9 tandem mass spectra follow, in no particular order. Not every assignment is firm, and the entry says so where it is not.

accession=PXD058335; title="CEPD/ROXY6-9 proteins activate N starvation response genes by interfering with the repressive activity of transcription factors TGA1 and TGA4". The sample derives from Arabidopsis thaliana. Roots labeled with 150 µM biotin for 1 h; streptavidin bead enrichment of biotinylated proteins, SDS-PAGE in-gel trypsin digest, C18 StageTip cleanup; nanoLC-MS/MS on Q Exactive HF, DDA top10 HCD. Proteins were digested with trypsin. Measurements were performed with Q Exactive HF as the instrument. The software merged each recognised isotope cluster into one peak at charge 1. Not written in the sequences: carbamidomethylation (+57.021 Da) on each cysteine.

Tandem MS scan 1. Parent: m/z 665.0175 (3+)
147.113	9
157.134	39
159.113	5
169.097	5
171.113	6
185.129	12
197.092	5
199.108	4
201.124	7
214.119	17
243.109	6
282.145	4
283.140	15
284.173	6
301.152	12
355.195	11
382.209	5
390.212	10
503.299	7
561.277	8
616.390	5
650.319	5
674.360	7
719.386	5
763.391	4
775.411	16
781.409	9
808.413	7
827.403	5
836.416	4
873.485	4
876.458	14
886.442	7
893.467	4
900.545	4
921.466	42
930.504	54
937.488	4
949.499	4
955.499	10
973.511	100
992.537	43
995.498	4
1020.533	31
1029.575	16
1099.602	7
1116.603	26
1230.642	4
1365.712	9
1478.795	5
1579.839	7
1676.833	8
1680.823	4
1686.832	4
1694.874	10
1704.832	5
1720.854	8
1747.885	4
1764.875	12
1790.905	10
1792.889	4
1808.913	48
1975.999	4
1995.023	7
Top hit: none found

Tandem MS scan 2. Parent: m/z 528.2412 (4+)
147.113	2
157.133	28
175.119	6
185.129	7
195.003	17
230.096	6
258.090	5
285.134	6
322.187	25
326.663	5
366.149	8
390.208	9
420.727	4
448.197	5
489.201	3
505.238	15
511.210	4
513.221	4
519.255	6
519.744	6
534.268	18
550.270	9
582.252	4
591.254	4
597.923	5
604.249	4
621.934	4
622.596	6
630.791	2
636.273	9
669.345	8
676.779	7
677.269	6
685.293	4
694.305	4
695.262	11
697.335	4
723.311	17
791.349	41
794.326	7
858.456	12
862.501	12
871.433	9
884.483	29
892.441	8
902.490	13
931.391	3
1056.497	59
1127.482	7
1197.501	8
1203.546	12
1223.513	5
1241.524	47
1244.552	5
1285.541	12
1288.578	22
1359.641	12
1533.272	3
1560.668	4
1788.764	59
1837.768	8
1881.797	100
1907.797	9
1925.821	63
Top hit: unassigned

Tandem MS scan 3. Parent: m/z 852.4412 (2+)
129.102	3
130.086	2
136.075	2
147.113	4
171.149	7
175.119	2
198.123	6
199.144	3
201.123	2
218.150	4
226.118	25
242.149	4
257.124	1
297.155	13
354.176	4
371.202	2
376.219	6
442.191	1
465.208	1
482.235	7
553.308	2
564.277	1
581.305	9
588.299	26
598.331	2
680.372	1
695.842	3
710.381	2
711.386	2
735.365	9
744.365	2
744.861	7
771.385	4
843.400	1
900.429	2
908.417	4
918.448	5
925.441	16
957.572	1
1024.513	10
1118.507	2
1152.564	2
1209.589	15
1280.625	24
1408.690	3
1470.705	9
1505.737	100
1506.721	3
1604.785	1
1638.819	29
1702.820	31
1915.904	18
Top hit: VVPQAGQVW(+3.99)FPDSAAK (90%)
PTMs: oxidation to kynurenine on W9
Peak labels: 129.102 y1-H2O | 130.086 y1-NH3 | 147.113 y1 | 171.149 a2 | 198.123 int(PQ-CO) | 199.144 b2 | 201.123 y2-NH3 | 218.150 y2 | 226.118 int(PQ) | 257.124 int(QAG) | 297.155 int(PQA) | 354.176 int(PQAG) | 376.219 y4 | 442.191 int(PDSAA) | 482.235 int(PQAGQ) | 581.305 int(PQAGQV) | 588.299 y6 | 680.372 b7 | 695.842 y13-H2O 2+ | 735.365 y7 | 744.365 y14-H2O 2+ | 744.861 y14-NH3 2+ | 908.417 y8-NH3 | 925.441 y8 | 1024.513 y9 | 1152.564 y10 | 1209.589 y11 | 1280.625 y12 | 1408.690 y13 | 1505.737 y14

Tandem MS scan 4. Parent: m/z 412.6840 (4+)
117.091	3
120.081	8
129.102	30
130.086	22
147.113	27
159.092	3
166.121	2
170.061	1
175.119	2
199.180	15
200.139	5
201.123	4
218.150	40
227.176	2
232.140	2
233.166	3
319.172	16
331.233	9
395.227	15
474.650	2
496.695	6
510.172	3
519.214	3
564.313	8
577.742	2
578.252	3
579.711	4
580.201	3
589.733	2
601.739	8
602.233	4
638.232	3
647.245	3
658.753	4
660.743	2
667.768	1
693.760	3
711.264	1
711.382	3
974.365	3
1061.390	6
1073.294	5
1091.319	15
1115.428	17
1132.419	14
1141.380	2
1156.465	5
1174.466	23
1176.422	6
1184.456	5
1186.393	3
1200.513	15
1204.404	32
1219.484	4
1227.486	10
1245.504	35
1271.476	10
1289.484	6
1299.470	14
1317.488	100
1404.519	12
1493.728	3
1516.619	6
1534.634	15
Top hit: LIQDWFCNSDIAK, carrying a calcium ion in place of two protons (+37.947 Da) at an undetermined site (90%)
Peak labels: 120.081 immonium F | 129.102 y1-H2O | 130.086 y1-NH3 | 147.113 y1 | 159.092 immonium W | 166.121 y3 2+ | 199.180 a2 | 200.139 y2-H2O | 201.123 y2-NH3 | 218.150 y2 | 227.176 b2 | 331.233 y3 | 496.695 y8 2+ | 589.733 y9 2+ | 647.245 y10 2+ | 974.365 y8-H2O | 1299.470 b10-H2O | 1317.488 b10 | 1404.519 y11-NH3 | 1516.619 y12-H2O | 1534.634 y12

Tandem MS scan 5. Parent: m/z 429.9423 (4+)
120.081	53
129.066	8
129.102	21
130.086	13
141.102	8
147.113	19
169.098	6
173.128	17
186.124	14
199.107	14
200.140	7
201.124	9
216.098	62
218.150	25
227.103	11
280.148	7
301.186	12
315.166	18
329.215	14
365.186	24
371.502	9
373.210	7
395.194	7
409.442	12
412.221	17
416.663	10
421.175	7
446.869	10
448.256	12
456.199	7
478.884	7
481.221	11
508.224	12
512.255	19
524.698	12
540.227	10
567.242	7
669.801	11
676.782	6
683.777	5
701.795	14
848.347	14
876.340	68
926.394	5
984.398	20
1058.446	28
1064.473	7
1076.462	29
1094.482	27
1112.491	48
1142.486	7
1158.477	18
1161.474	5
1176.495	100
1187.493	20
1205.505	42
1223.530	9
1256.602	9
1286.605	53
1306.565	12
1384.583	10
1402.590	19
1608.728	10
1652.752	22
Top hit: TNVPEPAELSEFM(+15.99)AK with a calcium ion in place of two protons (+37.947 Da) (unlocalised) (90%)
Peak labels: 120.081 immonium F | 129.102 y1-H2O | 130.086 y1-NH3 | 141.102 int(PA-CO) | 147.113 y1 | 169.098 int(PA) | 199.107 int(PE-CO) | 200.140 y2-H2O | 201.124 y2-NH3 | 216.098 b2 | 218.150 y2 | 227.103 int(PE) | 301.186 y3-CH4SO | 315.166 b3 | 365.186 y3 | 395.194 b4-NH3 | 412.221 b4 | 448.256 y4-CH4SO | 508.224 y9-CH4SO 2+ | 512.255 y4 | 540.227 y9 2+ | 669.801 y12-CH4SO 2+ | 701.795 y12 2+ | 848.347 a8 | 876.340 b8 | 1058.446 b10-H2O | 1076.462 b10 | 1112.491 y10-CH4SO | 1158.477 y10-H2O | 1176.495 y10 | 1187.493 b11-H2O | 1205.505 b11 | 1384.583 y12-H2O | 1402.590 y12

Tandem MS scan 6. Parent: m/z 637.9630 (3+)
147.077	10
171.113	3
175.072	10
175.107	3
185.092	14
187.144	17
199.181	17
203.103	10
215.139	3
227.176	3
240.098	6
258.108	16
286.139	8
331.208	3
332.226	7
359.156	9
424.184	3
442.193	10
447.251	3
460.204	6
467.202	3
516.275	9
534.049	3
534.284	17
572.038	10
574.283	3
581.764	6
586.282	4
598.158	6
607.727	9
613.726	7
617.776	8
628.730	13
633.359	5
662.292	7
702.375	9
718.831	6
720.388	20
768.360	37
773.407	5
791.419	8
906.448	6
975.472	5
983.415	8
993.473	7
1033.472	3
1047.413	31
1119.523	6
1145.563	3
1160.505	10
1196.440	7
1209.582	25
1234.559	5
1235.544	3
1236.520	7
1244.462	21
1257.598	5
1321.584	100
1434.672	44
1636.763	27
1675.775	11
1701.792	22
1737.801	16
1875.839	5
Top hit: SSTTTISDGSS(-18.01)DASVSDGKK (45%) / SSTTTISD(-18.01)GSSDASVSDGKK (20%) / SSTTTISDGS(-18.01)SDASVSDGKK (15%) / SSTTTISDGSSD(-18.01)ASVSDGKK (10%)
Peak labels, taking the likeliest candidate: 147.077 a2 | 175.072 b2 | 175.107 int(TT-CO) | 185.092 int(TT-H2O) | 187.144 int(TI-CO) | 203.103 int(TT) | 215.139 int(TI) | 258.108 b3-H2O | 332.226 y3 | 359.156 b4-H2O | 447.251 y4 | 460.204 b5-H2O | 516.275 y5-H2O | 534.284 y5 | 617.776 y13 2+ | 633.359 y6 | 702.375 y7-H2O | 720.388 y7 | 768.360 y16 2+ | 773.407 y8-H2O | 791.419 y8 | 906.448 y9 | 975.472 y10 | 1119.523 y12 | 1234.559 y13 | 1321.584 y14 | 1434.672 y15 | 1636.763 y17 | 1737.801 y18

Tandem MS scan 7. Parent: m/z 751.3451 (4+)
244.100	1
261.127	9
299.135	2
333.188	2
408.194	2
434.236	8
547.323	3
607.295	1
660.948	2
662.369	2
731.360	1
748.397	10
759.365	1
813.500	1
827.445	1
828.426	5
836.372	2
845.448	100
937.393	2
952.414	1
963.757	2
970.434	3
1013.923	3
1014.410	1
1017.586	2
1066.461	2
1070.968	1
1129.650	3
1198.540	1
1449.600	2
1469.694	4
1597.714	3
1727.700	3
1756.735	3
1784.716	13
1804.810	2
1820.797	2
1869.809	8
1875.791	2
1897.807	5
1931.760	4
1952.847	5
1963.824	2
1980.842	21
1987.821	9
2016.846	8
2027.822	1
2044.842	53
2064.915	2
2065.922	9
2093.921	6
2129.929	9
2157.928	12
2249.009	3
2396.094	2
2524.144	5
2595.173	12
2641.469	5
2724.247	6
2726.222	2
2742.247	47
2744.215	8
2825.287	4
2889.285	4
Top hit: LM(+15.99)FAQFSELVNDFYNNGLPSNLTASR with a calcium ion in place of two protons (+37.947 Da); the site is not settled (90%)
Peak labels: 261.127 b2 | 299.135 int(PSN) | 333.188 y3 | 408.194 b3 | 434.236 y4 | 547.323 y5 | 607.295 b5 | 748.397 y7 | 828.426 y8-NH3 | 845.448 y8 | 970.434 b8 | 1198.540 y21 2+ | 1449.600 b12 | 1820.797 y16 | 1980.842 b17-CH4SO | 1987.821 b16 | 2016.846 a17 | 2027.822 b17-NH3 | 2044.842 b17 | 2093.921 b18-CH4SO | 2129.929 a18 | 2157.928 b18 | 2249.009 y20 | 2396.094 y21 | 2524.144 y22 | 2595.173 y23 | 2742.247 y24 | 2825.287 y25-CH4SO | 2889.285 y25

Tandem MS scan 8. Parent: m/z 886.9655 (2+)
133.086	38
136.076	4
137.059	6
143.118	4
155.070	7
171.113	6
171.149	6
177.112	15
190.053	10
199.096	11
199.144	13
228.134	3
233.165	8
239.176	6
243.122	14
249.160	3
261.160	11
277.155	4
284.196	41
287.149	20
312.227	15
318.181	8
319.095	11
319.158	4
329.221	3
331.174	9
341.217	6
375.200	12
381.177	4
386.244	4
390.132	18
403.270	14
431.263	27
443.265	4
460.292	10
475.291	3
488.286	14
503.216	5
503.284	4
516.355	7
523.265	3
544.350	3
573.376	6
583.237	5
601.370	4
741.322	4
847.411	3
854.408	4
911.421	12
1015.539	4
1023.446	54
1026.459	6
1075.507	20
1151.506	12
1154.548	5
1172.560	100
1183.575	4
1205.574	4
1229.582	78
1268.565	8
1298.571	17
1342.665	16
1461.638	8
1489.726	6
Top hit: GIIFLGPPAS(+27.99)SMAALGDK (20%) / GIIFLGPPASS(+27.99)MAALGDK (20%) / another sequence or form (60%)
Peak labels, taking the likeliest candidate: 143.118 a2 | 171.113 b2 | 284.196 b3 | 318.181 int(FLG) | 319.158 y3 | 381.177 int(PPAS(+27.99)) | 403.270 a4 | 431.263 b4 | 503.284 y5 | 516.355 a5 | 544.350 b5 | 573.376 a6 | 601.370 b6 | 1075.507 y11 | 1154.548 y12-H2O | 1172.560 y12 | 1229.582 y13 | 1342.665 y14 | 1489.726 y15

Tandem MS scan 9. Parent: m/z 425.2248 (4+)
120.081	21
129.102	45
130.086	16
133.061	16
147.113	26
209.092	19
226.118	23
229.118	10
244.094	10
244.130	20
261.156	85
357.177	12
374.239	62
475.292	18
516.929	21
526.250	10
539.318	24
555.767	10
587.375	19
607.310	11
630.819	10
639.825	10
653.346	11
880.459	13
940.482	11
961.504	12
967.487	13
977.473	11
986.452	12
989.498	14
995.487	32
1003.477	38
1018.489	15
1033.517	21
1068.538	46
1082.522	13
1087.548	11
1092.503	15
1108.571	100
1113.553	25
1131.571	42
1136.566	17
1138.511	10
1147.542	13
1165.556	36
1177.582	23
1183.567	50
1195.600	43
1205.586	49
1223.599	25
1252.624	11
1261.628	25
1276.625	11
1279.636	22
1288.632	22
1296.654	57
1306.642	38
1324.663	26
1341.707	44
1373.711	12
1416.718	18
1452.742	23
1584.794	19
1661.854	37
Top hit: none found